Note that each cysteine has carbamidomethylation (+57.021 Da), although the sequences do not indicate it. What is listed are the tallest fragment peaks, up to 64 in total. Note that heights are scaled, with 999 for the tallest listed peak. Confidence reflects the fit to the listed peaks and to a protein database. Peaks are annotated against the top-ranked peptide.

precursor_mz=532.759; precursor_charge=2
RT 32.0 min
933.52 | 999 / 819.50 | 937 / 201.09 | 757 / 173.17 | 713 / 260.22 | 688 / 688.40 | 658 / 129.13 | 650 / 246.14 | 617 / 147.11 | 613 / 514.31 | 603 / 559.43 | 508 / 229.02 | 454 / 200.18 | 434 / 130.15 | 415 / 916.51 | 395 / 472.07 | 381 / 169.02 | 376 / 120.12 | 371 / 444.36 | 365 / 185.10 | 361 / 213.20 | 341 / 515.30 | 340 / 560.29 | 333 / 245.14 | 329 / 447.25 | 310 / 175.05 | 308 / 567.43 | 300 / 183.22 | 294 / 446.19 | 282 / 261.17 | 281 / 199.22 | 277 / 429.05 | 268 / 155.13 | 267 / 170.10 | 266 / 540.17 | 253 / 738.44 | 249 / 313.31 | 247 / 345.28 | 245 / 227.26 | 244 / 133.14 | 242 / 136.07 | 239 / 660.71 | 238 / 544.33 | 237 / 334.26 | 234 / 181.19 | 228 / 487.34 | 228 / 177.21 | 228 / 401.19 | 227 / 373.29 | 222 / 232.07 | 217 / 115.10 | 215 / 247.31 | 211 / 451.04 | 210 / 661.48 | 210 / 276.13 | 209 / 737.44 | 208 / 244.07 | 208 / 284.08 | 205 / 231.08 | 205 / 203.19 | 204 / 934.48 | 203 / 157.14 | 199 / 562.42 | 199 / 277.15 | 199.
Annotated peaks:
  147.11 y1
  260.22 y2
  373.29 y3
  444.36 y4
  559.43 y5
  688.40 y6
  819.50 y7
  933.52 y8
  246.14 b2
  129.13 y1-H2O
  934.48 y8 13C
Peptide call: MNMEDAILK
Reliability: almost certain, 99%
Other contenders: none found
Chemical formula: C44H77N11O15S2 | Monoisotopic mass: 1063.5042 Da | Intensity explained: 29% | Measured neutral mass: 1063.503 Da

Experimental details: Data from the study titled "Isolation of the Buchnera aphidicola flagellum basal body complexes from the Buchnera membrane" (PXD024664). The sample was obtained from Buchnera aphidicola str. APS (Acyrthosiphon pisum). Experimental condition: strain: APS (symbiont of Acyrthosiphon pisum); material: Buchnera cells isolated from pea aphids; host: Acyrthosiphon pisum line LSR1, 4th instar. Peptides were generated by digestion with trypsin. Acquisition instrument: Orbitrap Fusion. Fragment masses are of low resolution, good to about 0.5 m/z.